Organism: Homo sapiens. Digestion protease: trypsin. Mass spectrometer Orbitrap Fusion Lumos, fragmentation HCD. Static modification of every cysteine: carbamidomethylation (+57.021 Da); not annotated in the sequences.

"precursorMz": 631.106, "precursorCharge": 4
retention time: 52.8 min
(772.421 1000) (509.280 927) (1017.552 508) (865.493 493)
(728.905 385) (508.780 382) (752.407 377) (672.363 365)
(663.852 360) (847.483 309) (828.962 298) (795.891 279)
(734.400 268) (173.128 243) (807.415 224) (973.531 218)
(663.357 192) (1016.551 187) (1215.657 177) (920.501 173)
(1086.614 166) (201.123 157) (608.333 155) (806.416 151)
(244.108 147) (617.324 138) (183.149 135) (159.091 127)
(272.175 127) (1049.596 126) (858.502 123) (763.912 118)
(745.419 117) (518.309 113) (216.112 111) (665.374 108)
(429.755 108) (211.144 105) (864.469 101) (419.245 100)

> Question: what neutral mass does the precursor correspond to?
The expression (m/z − 1.00728) × 4 evaluates to 2520.395 Da.

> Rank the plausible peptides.
IPHAVFSLLSLQELDLKENNLK (almost certain, 99%)

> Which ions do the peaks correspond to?
772.421 [y13++], 865.493 [b8], 728.905 [y12++], 752.407 [b7], 672.363 [y11++], 663.852 [y11-NH3++], 847.483 [b8-H2O], 828.962 [y14++], 734.400 [b7-H2O], 173.128 [internal SL-CO], 973.531 [y8], 663.357 [y11-H2O++], 1215.657 [y10], 920.501 [y16-NH3++], 1086.614 [y9], 201.123 [internal SL], 608.333 [y10++], 617.324 [y5], 183.149 [a2], 858.502 [y7], 763.912 [y13-NH3++], 745.419 [y6], 518.309 [b5], 665.374 [b6], 429.755 [y7++], 211.144 [b2], 419.245 [b4]

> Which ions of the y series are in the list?
y5, y6, y7, y8, y9, y10, y11, y12, y13 and y14.

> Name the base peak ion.
m/z 772.421, ion y13++, the last 13 residues (SLQELDLKENNLK), charge 2+.